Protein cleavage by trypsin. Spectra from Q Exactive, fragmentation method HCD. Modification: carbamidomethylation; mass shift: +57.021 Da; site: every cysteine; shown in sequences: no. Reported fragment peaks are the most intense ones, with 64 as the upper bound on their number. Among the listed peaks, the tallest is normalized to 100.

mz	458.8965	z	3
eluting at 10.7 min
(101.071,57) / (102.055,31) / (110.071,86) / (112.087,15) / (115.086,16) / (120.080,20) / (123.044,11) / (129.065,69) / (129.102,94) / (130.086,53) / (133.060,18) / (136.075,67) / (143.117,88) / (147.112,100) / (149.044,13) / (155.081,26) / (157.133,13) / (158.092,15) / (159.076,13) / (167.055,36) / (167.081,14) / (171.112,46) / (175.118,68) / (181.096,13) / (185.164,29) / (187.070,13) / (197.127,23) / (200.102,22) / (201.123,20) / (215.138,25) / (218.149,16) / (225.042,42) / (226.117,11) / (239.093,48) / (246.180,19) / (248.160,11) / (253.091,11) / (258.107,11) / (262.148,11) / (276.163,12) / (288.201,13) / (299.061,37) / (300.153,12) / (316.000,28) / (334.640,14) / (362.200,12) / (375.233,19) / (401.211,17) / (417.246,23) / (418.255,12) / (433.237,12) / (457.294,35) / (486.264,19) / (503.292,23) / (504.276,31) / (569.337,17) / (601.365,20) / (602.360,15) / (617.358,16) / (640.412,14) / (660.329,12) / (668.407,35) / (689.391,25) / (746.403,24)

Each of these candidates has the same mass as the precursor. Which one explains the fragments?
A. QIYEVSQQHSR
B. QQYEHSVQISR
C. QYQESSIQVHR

The answer is B. Matched b and y ions per candidate: 2 for A, 6 for B and 1 for C.

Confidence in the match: confident, 99%
Peak labels: 175.118 is y1, 262.148 is y2, 375.233 is y3, 503.292 is y4, 602.360 is y5, 689.391 is y6, 158.092 is y1-NH3, 486.264 is y4-NH3, 334.640 is b5-H2O^2+, 101.071 is a1, 102.055 is E immonium, 110.071 is H immonium, 112.087 is R-NH3 immonium, 136.075 is Y immonium
Further peaks fit a co-eluting peptide: AVELAANTK, charge 2, m/z 458.76; its peaks: 147.112 is y1, 171.112 is b2, 248.160 is y2, 300.153 is b3, 362.200 is y3, 433.237 is y4, 504.276 is y5, 617.358 is y6, 746.403 is y7